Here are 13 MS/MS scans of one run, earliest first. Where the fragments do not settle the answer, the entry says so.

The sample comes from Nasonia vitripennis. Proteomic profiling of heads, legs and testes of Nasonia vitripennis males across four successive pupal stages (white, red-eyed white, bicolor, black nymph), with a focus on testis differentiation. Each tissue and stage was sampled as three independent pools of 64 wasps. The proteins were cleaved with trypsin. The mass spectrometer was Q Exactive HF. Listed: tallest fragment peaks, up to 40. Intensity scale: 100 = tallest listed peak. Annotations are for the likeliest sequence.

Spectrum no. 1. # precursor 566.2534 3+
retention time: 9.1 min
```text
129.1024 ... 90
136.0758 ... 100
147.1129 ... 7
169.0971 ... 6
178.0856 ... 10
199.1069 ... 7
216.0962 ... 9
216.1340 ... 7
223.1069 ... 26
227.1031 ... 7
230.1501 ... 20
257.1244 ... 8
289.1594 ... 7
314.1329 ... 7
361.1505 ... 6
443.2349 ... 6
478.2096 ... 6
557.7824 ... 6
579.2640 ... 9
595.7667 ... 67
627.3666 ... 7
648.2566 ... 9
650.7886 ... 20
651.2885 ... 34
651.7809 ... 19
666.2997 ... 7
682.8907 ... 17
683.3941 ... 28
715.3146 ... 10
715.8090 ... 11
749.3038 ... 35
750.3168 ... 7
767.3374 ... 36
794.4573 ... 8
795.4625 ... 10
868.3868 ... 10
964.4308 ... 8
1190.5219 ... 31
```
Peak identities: {"136.08": "imm. Y", "595.77": "y10 2+", "767.34": "y13 2+", "749.30": "y6", "651.29": "y11-NH3 2+", "1190.52": "y10", "223.11": "a2", "650.79": "y11-H2O 2+", "230.15": "internal KT", "648.26": "y5", "216.10": "internal SQ", "257.12": "internal QQ", "964.43": "y8", "199.11": "internal PE-CO", "314.13": "internal PES", "216.13": "internal SK", "227.10": "internal PE", "289.16": "y2", "361.15": "b3-H2O"}
Candidate sequences:
- YSQQPESKTDDENR: fairly confident
Mods: none
Taxon: Nasonia vitripennis
Order taken from the database: S2-Q4, P5-E6, S7-K8, D10-E12, N13-R14

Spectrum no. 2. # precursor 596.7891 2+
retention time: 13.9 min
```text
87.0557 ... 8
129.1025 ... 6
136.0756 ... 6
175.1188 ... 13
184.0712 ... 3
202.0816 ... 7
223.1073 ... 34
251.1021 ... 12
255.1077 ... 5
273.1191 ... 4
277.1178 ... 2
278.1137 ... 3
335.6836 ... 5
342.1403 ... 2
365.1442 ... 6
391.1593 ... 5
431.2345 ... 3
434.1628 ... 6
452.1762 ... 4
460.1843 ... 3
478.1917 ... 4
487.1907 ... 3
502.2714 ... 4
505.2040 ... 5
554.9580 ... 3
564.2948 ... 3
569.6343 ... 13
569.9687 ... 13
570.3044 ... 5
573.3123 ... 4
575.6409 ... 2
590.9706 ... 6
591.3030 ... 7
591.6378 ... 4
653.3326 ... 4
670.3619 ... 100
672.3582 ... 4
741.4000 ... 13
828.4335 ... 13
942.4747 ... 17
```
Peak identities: {"670.36": "y6", "223.11": "a2", "942.47": "y9", "828.43": "y8", "741.40": "y7", "175.12": "y1", "251.10": "b2", "87.06": "imm. N", "202.08": "internal NS", "136.08": "imm. Y", "434.16": "b4-H2O", "365.14": "b3", "335.68": "y6 2+", "505.20": "b5-H2O", "255.11": "internal NSA-H2O", "502.27": "y4", "273.12": "internal NSA", "653.33": "y6-NH3", "573.31": "y5", "452.18": "b4", "278.11": "internal YN", "184.07": "internal NS-H2O", "431.23": "y3"}
Candidate sequences:
- SYNSAPAAQQR: confident
Mods: none
Order taken from the database: S1-Y2

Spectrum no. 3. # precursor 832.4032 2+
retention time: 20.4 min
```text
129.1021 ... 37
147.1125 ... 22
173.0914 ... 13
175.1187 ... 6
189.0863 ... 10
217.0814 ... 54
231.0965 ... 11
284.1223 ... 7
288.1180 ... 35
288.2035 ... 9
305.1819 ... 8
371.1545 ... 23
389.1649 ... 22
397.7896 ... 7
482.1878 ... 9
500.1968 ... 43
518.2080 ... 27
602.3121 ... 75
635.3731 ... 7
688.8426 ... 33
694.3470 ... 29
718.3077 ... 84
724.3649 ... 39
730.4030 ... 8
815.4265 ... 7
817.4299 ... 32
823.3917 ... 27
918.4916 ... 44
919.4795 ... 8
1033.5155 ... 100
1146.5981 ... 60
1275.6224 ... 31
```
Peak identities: {"1033.52": "y10", "602.31": "y6", "1146.60": "y11", "217.08": "b2", "918.49": "y9", "500.20": "b5-H2O", "724.36": "y14 2+", "129.10": "y1-H2O", "288.12": "b3", "688.84": "y13 2+", "817.43": "y8", "518.21": "b5", "823.39": "prec-H2O 2+", "371.15": "b4-H2O", "389.16": "b4", "147.11": "y1", "173.09": "internal AT", "231.10": "internal TE", "189.09": "a2", "305.18": "y3", "730.40": "y7"}
Candidate sequences:
- SEATEIDTSKPAESAK: confident
Mods: none
Order taken from the database: S1-E2, P11-E13, S14-A15

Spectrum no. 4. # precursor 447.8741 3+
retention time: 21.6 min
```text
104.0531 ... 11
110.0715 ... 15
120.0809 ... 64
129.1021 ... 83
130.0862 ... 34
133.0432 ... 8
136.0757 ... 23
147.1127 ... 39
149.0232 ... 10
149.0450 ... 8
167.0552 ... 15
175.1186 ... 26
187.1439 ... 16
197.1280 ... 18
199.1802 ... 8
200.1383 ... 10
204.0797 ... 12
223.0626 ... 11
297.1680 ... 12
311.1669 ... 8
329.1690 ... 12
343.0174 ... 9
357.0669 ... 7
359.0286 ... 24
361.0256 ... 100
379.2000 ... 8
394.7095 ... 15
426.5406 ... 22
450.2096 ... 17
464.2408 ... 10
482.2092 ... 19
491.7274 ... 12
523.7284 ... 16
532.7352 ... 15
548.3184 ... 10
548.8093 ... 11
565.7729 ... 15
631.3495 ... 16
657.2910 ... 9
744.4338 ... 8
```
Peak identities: {"129.10": "y1-H2O", "120.08": "imm. F", "147.11": "y1", "130.09": "y1-NH3", "136.08": "imm. Y", "426.54": "prec-CH4SO 3+", "482.21": "b7 2+", "523.73": "b8-H2O 2+", "532.74": "b8 2+", "110.07": "imm. H", "104.05": "imm. M", "657.29": "y5", "379.20": "y3"}
Candidate sequences:
- FM(ox)RPHYDTMK: fairly confident
Mods: oxidation on M2
Taxon: Nasonia vitripennis
Order taken from the database: F1-H5, Y6-D7

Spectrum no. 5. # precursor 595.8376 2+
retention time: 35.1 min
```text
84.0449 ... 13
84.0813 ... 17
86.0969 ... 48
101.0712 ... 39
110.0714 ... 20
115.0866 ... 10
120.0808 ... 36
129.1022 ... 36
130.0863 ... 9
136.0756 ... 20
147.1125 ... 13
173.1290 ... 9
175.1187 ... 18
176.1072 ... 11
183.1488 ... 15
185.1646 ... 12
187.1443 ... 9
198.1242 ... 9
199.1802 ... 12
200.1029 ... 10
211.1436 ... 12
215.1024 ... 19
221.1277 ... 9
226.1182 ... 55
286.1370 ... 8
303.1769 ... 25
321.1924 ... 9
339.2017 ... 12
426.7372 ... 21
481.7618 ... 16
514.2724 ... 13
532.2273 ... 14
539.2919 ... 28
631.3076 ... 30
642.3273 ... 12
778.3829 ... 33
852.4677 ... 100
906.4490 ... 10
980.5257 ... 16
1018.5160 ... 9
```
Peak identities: {"852.47": "y8", "226.12": "internal PQ", "86.10": "imm. L/I", "101.07": "imm. Q", "539.29": "y10 2+", "303.18": "y2", "426.74": "y8 2+", "175.12": "y1", "980.53": "y9", "183.15": "a2", "84.04": "imm. Q-NH3", "514.27": "y5", "339.20": "b3", "211.14": "b2", "642.33": "y6", "198.12": "internal PQ-CO", "321.19": "b3-H2O"}
Candidate sequences:
- IPQPLQGGPQR: confident
Mods: none
Order taken from the database: P4-L5, G7-P9

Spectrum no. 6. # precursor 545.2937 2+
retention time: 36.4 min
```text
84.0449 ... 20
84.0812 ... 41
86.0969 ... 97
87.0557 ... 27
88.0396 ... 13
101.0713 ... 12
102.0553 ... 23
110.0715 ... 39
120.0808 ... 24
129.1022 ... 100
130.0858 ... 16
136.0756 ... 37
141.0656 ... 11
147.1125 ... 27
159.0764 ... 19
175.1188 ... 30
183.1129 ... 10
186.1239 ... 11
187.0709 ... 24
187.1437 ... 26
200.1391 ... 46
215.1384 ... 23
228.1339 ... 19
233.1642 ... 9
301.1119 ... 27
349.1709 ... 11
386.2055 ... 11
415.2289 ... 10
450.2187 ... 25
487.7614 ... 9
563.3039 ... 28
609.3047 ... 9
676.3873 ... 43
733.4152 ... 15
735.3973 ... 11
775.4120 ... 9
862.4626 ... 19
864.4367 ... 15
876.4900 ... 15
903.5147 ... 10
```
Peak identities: {"129.10": "y1-H2O", "86.10": "imm. L/I", "676.39": "y6", "84.08": "imm. K-NH3", "563.30": "y5", "87.06": "imm. N", "147.11": "y1", "301.11": "b3", "450.22": "y4", "187.07": "b2", "102.06": "imm. E", "84.04": "imm. E-H2O", "159.08": "a2", "130.09": "y1-NH3", "88.04": "imm. D", "349.17": "y3", "903.51": "y8"}
Candidate sequences:
- GENIIITSDK: confident
Mods: none
Taxon: Nasonia vitripennis
Order taken from the database: G1-E2, S8-D9

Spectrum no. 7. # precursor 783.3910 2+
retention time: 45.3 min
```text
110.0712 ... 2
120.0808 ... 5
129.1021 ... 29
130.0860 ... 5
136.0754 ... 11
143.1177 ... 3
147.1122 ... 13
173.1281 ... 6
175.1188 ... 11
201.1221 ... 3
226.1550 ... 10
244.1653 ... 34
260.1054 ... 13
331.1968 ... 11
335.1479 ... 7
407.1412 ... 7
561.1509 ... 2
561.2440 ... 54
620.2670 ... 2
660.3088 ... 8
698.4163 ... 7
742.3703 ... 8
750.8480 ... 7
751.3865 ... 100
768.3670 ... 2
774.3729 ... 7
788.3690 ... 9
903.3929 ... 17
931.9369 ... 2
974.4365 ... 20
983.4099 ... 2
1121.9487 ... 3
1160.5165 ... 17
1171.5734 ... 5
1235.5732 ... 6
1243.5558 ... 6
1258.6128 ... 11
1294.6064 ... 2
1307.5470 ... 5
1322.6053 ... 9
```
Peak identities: {"751.39": "prec-CH4SO 2+", "244.17": "y2", "129.10": "y1-H2O", "147.11": "y1", "331.20": "y3", "1258.61": "b11-CH4SO", "226.16": "y2-H2O", "1322.61": "b11", "774.37": "prec-H2O 2+", "698.42": "b6", "1235.57": "b10", "173.13": "a2", "1171.57": "b10-CH4SO", "130.09": "y1-NH3", "201.12": "b2", "620.27": "y5", "1294.61": "a11"}
Candidate sequences:
- SIRDIIM(ox)TC(cam)ESPK: fairly confident
Mods: oxidation on M7 and carbamidomethylation on C9
Taxon: Nasonia vitripennis
Order taken from the database: S1-I2, R3-I6, M7-T8, C9-E10
Probable co-eluting peptide: VC(cam)M(ox)WADQVPEC(cam)R, charge 2, m/z 783.83; its peaks: y1 175.12, b2 260.11, y2 335.15, b3 407.14, y4 561.24, y5 660.31, y6 788.37, y7 903.39, y8 974.44, y9 1160.52, y10 1307.55

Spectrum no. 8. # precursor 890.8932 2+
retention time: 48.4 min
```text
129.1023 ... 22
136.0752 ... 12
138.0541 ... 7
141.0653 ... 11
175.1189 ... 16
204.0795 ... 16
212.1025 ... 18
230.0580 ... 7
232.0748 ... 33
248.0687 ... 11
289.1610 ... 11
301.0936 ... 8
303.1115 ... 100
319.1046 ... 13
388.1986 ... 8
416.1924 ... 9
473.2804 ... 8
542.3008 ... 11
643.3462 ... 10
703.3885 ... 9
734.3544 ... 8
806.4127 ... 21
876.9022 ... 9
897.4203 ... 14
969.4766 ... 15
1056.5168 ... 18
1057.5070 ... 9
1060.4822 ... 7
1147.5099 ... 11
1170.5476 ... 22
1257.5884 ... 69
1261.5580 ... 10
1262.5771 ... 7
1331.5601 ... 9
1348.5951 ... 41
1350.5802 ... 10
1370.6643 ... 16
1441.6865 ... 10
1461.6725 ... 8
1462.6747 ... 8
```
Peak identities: {"303.11": "b3", "1348.60": "y11-NH3", "232.07": "b2", "806.41": "y6", "204.08": "a2", "175.12": "y1", "136.08": "imm. Y", "1147.51": "y9", "416.19": "b4", "1462.67": "y12-NH3 isotope", "1461.67": "y12-NH3", "388.20": "a4"}
Candidate sequences:
- C(cam)AALM(ox)AEPDELYPER: fairly confident
Mods: carbamidomethylation on C1 and oxidation on M5
Taxon: Nasonia vitripennis
Order taken from the database: C1-A2, M5-A6, E7-D9, E10-E14

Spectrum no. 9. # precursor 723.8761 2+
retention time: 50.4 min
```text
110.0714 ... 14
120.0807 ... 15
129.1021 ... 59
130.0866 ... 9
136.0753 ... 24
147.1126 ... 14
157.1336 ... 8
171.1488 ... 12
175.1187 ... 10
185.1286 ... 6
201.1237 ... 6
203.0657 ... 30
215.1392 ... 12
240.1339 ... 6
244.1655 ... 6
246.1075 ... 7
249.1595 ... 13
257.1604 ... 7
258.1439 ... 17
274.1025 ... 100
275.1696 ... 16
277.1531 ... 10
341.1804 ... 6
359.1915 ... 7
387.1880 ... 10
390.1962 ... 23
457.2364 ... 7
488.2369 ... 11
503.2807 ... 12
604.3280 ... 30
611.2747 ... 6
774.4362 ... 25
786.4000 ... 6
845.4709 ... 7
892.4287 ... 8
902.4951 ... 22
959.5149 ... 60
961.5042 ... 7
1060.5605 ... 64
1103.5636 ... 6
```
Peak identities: {"274.10": "b3", "1060.56": "y11", "959.51": "y10", "129.10": "y1-H2O", "203.07": "b2", "604.33": "y5", "774.44": "y7", "390.20": "y3", "902.50": "y9", "258.14": "y2-NH3", "275.17": "y2", "147.11": "y1", "503.28": "y4", "215.14": "internal LT", "488.24": "b5", "387.19": "b4", "130.09": "y1-NH3", "157.13": "internal AL-CO", "359.19": "a4", "845.47": "y8", "257.16": "y2-H2O", "246.11": "a3", "185.13": "internal AL"}
Candidate sequences:
- SDALTGGAGITIDQK: confident
Mods: none
Taxon: Nasonia vitripennis
Order taken from the database: S1-D2, G9-I10

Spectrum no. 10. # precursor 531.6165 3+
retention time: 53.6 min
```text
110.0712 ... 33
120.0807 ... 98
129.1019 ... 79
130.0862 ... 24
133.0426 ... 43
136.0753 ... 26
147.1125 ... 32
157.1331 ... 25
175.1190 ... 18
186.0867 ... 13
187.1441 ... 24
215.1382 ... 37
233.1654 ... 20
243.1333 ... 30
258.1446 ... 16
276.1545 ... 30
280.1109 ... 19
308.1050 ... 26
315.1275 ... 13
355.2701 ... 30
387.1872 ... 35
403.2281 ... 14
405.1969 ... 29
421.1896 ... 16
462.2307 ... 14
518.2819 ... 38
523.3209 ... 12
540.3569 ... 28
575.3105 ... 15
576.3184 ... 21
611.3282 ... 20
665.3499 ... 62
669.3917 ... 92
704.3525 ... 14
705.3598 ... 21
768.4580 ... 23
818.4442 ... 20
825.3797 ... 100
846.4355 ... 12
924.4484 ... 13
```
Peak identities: {"825.38": "y6", "120.08": "imm. F", "669.39": "b6", "129.10": "y1-H2O", "665.35": "y5", "133.04": "imm. C(cam)", "518.28": "y4", "215.14": "internal IE-CO", "387.19": "y3-H2O", "147.11": "y1", "355.27": "b3", "276.15": "y2", "243.13": "internal IE", "405.20": "y3", "308.11": "internal C(cam)F", "130.09": "y1-NH3", "768.46": "b7", "280.11": "internal C(cam)F-CO", "421.19": "internal C(cam)FI", "258.14": "y2-H2O", "186.09": "internal GQ", "924.45": "y7", "315.13": "internal GQE", "523.32": "b5-NH3"}
Candidate sequences:
- KLIGQEVC(cam)FIEEK: confident
Mods: carbamidomethylation on C8
Order taken from the database: K1-I3, G4-E6

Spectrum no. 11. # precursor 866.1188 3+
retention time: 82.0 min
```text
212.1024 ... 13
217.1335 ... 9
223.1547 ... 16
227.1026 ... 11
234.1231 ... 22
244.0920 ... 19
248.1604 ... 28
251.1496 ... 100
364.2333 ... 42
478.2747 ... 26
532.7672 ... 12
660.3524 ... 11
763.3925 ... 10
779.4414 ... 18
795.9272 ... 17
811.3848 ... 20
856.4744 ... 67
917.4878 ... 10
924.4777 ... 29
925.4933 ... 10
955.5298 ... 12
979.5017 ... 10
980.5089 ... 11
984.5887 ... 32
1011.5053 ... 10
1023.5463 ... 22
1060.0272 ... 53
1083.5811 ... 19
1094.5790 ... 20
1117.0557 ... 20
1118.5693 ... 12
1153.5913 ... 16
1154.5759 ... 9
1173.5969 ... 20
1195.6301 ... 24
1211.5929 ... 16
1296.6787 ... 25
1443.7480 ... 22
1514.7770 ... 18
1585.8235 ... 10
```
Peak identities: {"251.15": "b2", "1060.03": "y19 2+", "364.23": "b3", "924.48": "y7", "248.16": "y2", "478.27": "b4", "1296.68": "y11", "1195.63": "y10", "1023.55": "y8", "1443.75": "y12", "1094.58": "y9", "1117.06": "y20 2+", "1173.60": "y21 2+", "811.38": "y6", "1514.78": "y13", "1153.59": "b11", "223.15": "a2", "212.10": "internal NP", "532.77": "b10-H2O 2+", "763.39": "b7", "1585.82": "y14", "1011.51": "b9"}
Candidate sequences:
- IHINPGMFTAAFTTAVIYREDTK: fairly confident
Mods: none
Order taken from the database: I1-H2, P5-M7, F8-T9, Y18-D21, T22-K23

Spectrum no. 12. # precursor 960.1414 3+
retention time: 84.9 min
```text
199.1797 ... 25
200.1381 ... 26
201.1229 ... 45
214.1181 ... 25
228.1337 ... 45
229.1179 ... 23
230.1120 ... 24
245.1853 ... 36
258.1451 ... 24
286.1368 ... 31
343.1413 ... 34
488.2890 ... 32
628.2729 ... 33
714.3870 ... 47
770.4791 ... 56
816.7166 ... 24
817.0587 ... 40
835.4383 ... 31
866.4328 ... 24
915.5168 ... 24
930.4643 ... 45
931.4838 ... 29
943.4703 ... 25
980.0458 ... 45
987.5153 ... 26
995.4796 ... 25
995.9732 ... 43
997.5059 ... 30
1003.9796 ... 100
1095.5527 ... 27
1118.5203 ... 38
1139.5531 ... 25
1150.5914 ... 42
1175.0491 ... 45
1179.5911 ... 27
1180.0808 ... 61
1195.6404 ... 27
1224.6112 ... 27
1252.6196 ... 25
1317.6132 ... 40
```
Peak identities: {"1003.98": "b16 2+", "930.46": "b15 2+", "1175.05": "b19 2+", "1317.61": "b22 2+", "245.19": "y2", "343.14": "internal PMN", "628.27": "internal PMNVAD", "199.18": "a2"}
Candidate sequences:
- ILKDIEQFYNTHIDEM(ox)PMNVADLI: tentative
- ILKDIEQFYNTHIDEMPM(ox)NVADLI: doubtful
Same sequence; the site is what is uncertain.

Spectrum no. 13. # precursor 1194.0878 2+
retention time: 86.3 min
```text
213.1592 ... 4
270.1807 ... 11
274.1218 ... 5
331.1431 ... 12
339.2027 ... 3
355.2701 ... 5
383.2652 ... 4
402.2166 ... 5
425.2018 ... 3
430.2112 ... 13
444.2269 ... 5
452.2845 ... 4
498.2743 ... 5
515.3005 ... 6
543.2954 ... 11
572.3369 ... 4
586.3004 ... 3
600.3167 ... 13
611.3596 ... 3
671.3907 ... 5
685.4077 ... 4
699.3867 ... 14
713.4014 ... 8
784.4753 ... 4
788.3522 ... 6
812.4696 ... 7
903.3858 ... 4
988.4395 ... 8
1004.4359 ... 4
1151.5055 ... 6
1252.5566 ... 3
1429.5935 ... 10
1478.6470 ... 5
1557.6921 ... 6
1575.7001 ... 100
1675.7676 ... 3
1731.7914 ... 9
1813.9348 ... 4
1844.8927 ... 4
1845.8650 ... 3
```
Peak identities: {"1575.70": "y12", "430.21": "internal VGIC(cam)", "331.14": "internal GIC(cam)", "543.30": "b5", "270.18": "b3", "1731.79": "y14", "713.40": "b7", "812.47": "b8", "1557.69": "y12-H2O", "1151.51": "y8", "788.35": "y12 2+", "515.30": "a5", "1478.65": "y11", "355.27": "a4", "274.12": "internal IC(cam)", "444.23": "internal GIC(cam)L", "784.48": "a8", "685.41": "a7", "383.27": "b4", "903.39": "y6", "1004.44": "y7", "213.16": "b2", "425.20": "y3", "1252.56": "y9"}
Candidate sequences:
- IVGIC(cam)LGVPPETFTWEYYDK: confident
Mods: carbamidomethylation on C5
Taxon: Nasonia vitripennis
Order taken from the database: I1-V2, P10-E11, W15-Y17, Y18-K20